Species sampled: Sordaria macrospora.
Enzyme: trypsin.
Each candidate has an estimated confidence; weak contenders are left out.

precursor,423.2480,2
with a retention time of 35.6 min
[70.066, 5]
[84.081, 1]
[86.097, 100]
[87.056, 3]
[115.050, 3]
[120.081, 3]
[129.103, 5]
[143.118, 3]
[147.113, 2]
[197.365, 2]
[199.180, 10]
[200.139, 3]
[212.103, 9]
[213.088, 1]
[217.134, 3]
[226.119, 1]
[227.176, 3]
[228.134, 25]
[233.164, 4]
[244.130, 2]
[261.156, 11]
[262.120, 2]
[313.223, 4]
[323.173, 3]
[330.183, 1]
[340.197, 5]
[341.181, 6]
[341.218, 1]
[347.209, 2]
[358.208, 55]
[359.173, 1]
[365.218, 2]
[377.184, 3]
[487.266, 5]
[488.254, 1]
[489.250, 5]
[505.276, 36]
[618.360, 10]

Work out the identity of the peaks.
147.113 = y1 | 261.156 = y2 | 358.208 = y3 | 505.276 = y4 | 618.360 = y5 | 115.050 = b2 | 228.134 = b3 | 341.218 = b4 | 129.103 = y1-H2O | 244.130 = y2-NH3 | 340.197 = y3-H2O | 341.181 = y3-NH3 | 487.266 = y4-H2O | 488.254 = y4-NH3 | 87.056 = a2 | 200.139 = a3 | 313.223 = a4 | 199.180 = int LI-CO | 212.103 = int PN | 227.176 = int LI | 359.173 = int FPN | 70.066 = imm P | 84.081 = imm K-NH3 | 86.097 = imm L/I | 120.081 = imm F

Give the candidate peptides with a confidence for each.
GGLIFPNK
Reliability: almost certain, 99%

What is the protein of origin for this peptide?
type I protein arginine methyltransferase (SMACR_05186, A0A8S8ZTW4), residues 123 to 130.